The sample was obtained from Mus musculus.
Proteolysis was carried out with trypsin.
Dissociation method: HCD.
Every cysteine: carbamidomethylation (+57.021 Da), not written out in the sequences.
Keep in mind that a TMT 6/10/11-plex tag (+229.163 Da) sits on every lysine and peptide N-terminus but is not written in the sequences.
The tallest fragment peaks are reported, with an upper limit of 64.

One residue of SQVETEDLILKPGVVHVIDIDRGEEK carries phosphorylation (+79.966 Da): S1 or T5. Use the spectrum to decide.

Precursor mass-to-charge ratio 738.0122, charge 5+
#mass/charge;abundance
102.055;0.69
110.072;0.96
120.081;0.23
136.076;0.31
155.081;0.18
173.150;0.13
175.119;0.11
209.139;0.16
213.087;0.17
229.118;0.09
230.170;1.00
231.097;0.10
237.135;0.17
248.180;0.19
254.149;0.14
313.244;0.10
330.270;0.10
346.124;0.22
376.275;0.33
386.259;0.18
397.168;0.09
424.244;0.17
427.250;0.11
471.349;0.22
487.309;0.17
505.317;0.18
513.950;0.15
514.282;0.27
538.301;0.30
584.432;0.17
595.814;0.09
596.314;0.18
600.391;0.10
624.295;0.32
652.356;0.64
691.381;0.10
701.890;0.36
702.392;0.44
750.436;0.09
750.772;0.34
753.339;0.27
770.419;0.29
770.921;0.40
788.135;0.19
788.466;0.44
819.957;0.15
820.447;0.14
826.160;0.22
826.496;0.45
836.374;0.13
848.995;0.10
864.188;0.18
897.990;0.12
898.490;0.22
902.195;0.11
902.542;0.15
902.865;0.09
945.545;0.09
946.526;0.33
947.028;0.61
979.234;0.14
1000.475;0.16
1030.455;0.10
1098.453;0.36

Modification site S1, peptide S[+79.9663]QVETEDLILKPGVVHVIDIDRGEEK. Checked against b_1 at 397.168, b_3 at 624.295 and b_4 at 753.339: S1 fits, no fit for T5.

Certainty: 99%
Assigned peaks:
102.055: imm(E)
110.072: imm(H)
230.170: tag ion
254.149: internal-PGV
346.124: internal-TED
376.275: y_1
397.168: b_1
424.244: y_5²⁺
427.250: b_2-H3PO4
487.309: y_2-H2O
505.317: y_2
513.950: y_11³⁺
514.282: y_11³⁺ M+1
538.301: y_7²⁺
584.432: internal-ILK
595.814: y_8²⁺
624.295: b_3
652.356: y_9²⁺
691.381: y_4
701.890: y_10²⁺
702.392: y_10²⁺ M+1
750.436: y_16³⁺
753.339: b_4
770.419: y_11²⁺
770.921: y_11²⁺ M+1
788.135: y_17³⁺
788.466: y_17³⁺ M+1
819.957: y_12²⁺
836.374: b_5-H2O
848.995: b_11-H3PO4²⁺
897.990: b_11²⁺
898.490: b_11²⁺ M+1
1000.475: b_7-H3PO4
1098.453: b_7